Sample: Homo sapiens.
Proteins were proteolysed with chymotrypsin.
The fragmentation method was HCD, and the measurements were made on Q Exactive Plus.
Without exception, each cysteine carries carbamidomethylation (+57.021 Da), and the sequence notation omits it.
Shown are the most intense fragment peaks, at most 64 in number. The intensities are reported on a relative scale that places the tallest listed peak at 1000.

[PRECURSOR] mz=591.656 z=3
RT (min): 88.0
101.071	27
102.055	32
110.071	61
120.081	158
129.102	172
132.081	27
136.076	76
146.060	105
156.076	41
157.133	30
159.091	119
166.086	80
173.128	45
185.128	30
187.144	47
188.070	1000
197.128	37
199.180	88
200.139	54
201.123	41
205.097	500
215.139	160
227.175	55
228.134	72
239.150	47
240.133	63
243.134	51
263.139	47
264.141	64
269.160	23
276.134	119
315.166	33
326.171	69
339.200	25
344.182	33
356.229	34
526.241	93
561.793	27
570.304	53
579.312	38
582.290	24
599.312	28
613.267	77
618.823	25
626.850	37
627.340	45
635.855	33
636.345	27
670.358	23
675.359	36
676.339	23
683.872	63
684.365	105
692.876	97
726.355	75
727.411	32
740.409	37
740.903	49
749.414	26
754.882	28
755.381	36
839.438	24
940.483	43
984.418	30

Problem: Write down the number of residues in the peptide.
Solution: It contains 15 residues.

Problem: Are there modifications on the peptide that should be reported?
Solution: No modifications to list.

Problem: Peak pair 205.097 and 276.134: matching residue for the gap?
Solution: Peak-to-peak difference 71.037; matches alanine (A), residue mass 71.037.

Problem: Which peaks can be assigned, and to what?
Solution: 101.071: a1, 102.055: immonium E, 120.081: b2-H2O 2+, 159.091: immonium W, 205.097: y1, 239.150: b2-H2O, 240.133: b2-NH3, 276.134: y2, 315.166: internal SIN, 326.171: internal IET-H2O, 339.200: b3-NH3, 344.182: internal IET, 356.229: b3, 570.304: b10-H2O 2+, 579.312: b10 2+, 582.290: b5-NH3, 599.312: b5, 626.850: b11-H2O 2+, 627.340: b11-NH3 2+, 635.855: b11 2+, 683.872: b12-H2O 2+, 684.365: b12-NH3 2+, 692.876: b12 2+, 727.411: b6, 740.409: b13-H2O 2+, 740.903: b13-NH3 2+, 749.414: b13 2+

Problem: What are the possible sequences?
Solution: QKVNEKIETSINLAW (0.99)